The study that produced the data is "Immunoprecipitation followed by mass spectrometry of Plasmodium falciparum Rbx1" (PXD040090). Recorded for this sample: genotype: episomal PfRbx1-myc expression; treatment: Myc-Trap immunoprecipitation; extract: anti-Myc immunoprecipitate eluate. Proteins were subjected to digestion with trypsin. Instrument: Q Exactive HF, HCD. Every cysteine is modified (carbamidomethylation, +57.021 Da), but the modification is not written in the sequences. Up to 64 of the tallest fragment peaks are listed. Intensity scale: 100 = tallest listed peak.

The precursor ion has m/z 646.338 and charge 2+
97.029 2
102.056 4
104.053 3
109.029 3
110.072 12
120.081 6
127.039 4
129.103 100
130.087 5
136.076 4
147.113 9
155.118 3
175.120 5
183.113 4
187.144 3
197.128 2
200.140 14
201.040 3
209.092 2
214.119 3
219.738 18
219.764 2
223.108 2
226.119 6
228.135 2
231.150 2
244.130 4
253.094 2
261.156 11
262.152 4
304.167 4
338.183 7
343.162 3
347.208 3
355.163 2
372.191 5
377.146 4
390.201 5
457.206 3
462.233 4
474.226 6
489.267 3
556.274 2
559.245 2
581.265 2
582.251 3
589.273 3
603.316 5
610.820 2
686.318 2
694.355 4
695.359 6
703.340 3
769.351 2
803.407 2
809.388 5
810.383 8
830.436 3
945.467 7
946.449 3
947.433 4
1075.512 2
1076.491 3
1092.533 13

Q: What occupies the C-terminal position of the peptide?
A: Lysine, written K.

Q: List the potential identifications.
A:
#1 AKFDNLNVENK (prob. 99%)

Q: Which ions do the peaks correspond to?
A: 147.113 y1+; 261.156 y2+; 390.201 y3+; 489.267 y4+; 603.316 y5+; 830.436 y7+; 945.467 y8+; 1092.533 y9+; 610.820 y10++; 200.140 b2+; 347.208 b3+; 462.233 b4+; 803.407 b7+; 129.103 y1-H2O+; 130.087 y1-NH3+; 244.130 y2-NH3+; 372.191 y3-H2O+; 1075.512 y9-NH3+; 183.113 b2-NH3+; 559.245 b5-NH3+; 343.162 int. DNL; 377.146 int. FDN; 457.206 int. DNLN; 102.056 imm E; 120.081 imm F